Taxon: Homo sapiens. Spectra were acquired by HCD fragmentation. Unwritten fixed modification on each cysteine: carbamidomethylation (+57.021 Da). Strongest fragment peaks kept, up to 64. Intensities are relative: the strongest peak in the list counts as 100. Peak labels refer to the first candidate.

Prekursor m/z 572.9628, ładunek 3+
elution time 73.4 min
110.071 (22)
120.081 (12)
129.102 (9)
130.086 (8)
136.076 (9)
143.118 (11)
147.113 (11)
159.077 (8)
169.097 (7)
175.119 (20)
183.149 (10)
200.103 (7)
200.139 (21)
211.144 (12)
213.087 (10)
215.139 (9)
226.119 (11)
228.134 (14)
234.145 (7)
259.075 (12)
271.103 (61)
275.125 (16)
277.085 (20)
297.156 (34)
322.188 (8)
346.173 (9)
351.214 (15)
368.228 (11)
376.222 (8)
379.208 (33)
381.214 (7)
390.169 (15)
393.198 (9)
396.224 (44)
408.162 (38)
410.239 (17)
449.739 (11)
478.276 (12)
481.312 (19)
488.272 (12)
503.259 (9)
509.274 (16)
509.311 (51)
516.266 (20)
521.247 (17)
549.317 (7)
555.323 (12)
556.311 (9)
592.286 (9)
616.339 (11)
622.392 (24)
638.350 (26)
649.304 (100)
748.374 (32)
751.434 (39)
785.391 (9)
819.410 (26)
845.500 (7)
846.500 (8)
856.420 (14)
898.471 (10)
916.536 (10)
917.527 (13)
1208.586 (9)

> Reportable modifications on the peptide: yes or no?
Yes. Modification list: oxidation on M9.

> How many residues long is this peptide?
Residues: 17.

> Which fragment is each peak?
y2 +HD at 271.103, y3 +H at 408.162, y4 +L at 521.247, y5 +A at 592.286, y6 +G at 649.304, y7 +V at 748.374, y8 +A at 819.410, b2 +IP at 211.144, b5 +AGA at 410.239, b6 +V at 509.311, b7 +L at 622.392, b8 +E at 751.434, b9 +M[Oxidation] at 898.471, a2 at 183.149, a6 at 481.312, internal PA at 169.097, internal AGA at 200.103, internal PAG at 226.119, internal GAV at 228.134, internal EM[Oxidation]-H2O at 259.075, internal HH at 275.125, internal EM[Oxidation] at 277.085, internal PAGA at 297.156, internal ALH at 322.188, internal GALH at 379.208, internal LEM[Oxidation] at 390.169, internal PAGAV at 396.224, H immonium at 110.071

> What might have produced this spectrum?
IPAGAVLEM[Oxidation]AVGALHHD (98%)

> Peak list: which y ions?
y2, y3, y4, y5, y6, y7 and y8.

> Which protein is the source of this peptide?
Thromboxane-A synthase (TBXAS1, P24557), residues 425 to 441.

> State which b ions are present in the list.
b2, b5, b6, b7, b8 and b9.